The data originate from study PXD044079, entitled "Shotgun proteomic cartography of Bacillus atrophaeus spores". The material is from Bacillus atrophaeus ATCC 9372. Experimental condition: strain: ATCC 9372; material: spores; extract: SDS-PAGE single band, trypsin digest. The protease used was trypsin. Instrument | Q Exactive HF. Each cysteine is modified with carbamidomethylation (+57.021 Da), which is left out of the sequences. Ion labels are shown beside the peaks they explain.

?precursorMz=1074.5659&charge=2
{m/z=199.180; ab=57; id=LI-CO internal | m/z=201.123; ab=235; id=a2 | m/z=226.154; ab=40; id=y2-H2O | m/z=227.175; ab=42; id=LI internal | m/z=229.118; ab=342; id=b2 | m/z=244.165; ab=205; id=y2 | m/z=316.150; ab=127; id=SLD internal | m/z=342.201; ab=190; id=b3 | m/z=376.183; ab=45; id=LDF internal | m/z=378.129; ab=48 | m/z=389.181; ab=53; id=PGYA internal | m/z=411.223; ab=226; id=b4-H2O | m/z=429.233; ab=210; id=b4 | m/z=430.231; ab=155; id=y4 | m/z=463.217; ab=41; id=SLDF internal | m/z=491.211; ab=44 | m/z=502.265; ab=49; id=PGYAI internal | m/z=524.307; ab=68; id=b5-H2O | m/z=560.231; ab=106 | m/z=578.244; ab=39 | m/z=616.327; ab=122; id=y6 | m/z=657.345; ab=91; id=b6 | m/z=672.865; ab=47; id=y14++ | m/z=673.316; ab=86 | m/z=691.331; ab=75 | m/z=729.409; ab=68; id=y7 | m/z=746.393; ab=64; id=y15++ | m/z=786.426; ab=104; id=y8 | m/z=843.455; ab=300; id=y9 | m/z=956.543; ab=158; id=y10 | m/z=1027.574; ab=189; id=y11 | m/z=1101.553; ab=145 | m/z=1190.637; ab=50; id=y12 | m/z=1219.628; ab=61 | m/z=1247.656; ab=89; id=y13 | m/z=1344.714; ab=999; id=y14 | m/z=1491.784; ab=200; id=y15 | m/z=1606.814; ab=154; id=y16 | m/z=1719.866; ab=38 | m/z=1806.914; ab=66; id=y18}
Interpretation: DLISLDFPGYAIGGLSVGEPK
Assignment confidence: 99%
Runners-up: none found
Share of listed intensity explained: 88%
From protein: Queuine tRNA-ribosyltransferase (tgt, A0ABM5LZK4)
Position in protein: 207-227
Taxon: Bacillus atrophaeus
Neutral mass: 2147.117 Da